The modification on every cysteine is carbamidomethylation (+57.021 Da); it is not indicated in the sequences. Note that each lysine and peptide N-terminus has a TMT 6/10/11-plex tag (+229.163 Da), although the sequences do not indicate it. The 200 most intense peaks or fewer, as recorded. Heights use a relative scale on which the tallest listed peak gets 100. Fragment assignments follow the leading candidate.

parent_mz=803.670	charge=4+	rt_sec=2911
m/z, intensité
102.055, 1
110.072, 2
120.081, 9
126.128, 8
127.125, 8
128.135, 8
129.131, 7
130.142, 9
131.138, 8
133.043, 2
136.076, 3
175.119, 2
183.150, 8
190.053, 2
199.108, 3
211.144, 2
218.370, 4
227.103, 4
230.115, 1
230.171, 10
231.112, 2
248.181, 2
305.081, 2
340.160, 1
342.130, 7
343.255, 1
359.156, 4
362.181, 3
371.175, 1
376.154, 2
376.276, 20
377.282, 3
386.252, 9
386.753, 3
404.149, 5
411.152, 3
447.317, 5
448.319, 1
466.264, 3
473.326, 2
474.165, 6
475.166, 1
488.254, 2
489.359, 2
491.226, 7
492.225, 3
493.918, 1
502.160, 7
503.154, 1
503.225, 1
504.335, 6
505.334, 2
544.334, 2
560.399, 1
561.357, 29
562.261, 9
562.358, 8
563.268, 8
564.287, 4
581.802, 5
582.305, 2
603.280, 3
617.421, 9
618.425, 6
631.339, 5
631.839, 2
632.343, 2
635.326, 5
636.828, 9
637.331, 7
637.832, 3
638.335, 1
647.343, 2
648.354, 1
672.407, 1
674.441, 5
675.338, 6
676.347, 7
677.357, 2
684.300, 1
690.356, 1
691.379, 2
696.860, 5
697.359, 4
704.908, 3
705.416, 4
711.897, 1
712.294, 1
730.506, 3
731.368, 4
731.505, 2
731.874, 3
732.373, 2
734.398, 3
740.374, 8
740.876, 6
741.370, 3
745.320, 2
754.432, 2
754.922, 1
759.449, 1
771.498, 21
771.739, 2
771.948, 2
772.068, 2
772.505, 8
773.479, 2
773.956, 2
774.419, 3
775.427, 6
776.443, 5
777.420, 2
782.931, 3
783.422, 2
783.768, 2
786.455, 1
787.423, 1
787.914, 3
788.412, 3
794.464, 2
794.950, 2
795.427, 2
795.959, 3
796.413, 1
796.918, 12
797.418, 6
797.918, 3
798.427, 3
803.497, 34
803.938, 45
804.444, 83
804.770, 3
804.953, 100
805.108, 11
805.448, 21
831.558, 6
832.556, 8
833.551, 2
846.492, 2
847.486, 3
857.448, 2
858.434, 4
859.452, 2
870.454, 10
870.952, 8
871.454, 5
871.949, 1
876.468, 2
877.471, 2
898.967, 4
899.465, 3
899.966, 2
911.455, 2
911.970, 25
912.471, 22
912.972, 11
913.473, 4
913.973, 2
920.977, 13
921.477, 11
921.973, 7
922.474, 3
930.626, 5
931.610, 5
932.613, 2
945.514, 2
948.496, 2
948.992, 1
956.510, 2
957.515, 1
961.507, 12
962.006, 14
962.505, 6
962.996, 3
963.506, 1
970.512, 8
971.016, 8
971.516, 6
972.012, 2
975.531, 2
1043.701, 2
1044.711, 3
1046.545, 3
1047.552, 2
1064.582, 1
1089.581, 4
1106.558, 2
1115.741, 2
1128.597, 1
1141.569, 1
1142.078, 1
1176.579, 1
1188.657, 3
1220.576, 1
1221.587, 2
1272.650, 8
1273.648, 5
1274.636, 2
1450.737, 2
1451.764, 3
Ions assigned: 376.276 = y1 +K | 504.335 = y2 +Q | 561.357 = y3 +G | 674.441 = y4 +I | 771.498 = y5 +P | 386.252 = y5^2 | 466.264 = y6^2 +C | 1046.545 = y7 +D | 1272.650 = y9 +PE | 636.828 = y9^2 | 488.254 = b2 +EE | 603.280 = b3 +D | 581.802 = b6^2 +SKD | 631.339 = b7^2 +V | 696.860 = b8^2 +M | 740.374 = b9^2 +S | 796.918 = b10^2 +L | 870.454 = b11^2 +F | 920.977 = b12^2 +T | 970.512 = b13^2 +V | 544.334 = y3-17 | 731.368 = b9-18^2 | 787.914 = b10-18^2 | 911.970 = b12-18^2 | 961.507 = b13-18^2 | 183.150 = internal PI-28 | 199.108 = internal PE-28 | 211.144 = internal PI | 227.103 = internal PE | 342.130 = internal PED | 371.175 = internal CPI | 502.160 = internal PEDC | 712.294 = internal PEDCPI | 102.055 = immonium E | 120.081 = immonium F | 133.043 = immonium C(cam) | 230.171 = whole tag | 126.128 = reporter ion | 127.125 = reporter ion | 128.135 = reporter ion | 129.131 = reporter ion | 130.142 = reporter ion | 131.138 = reporter ion | 377.282 = y1 isotope | 386.753 = y5^2 isotope | 505.334 = y2 isotope | 562.358 = y3 isotope | 582.305 = b6^2 isotope | 631.839 = b7^2 isotope | 632.343 = b7^2 2nd isotope | 637.331 = y9^2 isotope | 637.832 = y9^2 2nd isotope | 638.335 = y9^2 3rd isotope | 697.359 = b8^2 isotope | 731.874 = b9-18^2 isotope | 732.373 = b9-18^2 2nd isotope | 740.876 = b9^2 isotope | 788.412 = b10-18^2 isotope | 797.418 = b10^2 isotope | 797.918 = b10^2 2nd isotope | 798.427 = b10^2 3rd isotope | 870.952 = b11^2 isotope | 871.454 = b11^2 2nd isotope | 871.949 = b11^2 3rd isotope | 912.471 = b12-18^2 isotope | 912.972 = b12-18^2 2nd isotope | 913.473 = b12-18^2 3rd isotope | 921.477 = b12^2 isotope | 921.973 = b12^2 2nd isotope | 922.474 = b12^2 3rd isotope | 962.006 = b13-18^2 isotope | 962.505 = b13-18^2 2nd isotope | 971.016 = b13^2 isotope | 971.516 = b13^2 2nd isotope | 972.012 = b13^2 3rd isotope | 1047.552 = y7 isotope | 1273.648 = y9 isotope
Shortlist:
1. EEDSKDVMSLFTVPEDCPIGQK | 99%
PTMs: only the fixed ones; Elemental formula: C131[13C]12H230N29[15N]3O46S2; Calculated monoisotopic mass: 3210.6397 Da; Bond coverage: 17 of 21; Taxon: Rattus norvegicus; Measured neutral mass: 3210.651 Da; Order not shown by the fragments: E1-E2, S4-D6, P14-E15

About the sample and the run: Species of origin: Rattus norvegicus. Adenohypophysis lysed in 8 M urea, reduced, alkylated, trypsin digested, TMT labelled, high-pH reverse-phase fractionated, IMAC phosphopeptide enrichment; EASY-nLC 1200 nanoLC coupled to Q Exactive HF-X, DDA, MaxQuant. Experimental condition: material: adenohypophysis; multiplexed conditions: negative control and GnRH (gonadorelin) treated. The peptides come from proteins digested with trypsin. Fragmentation: HCD.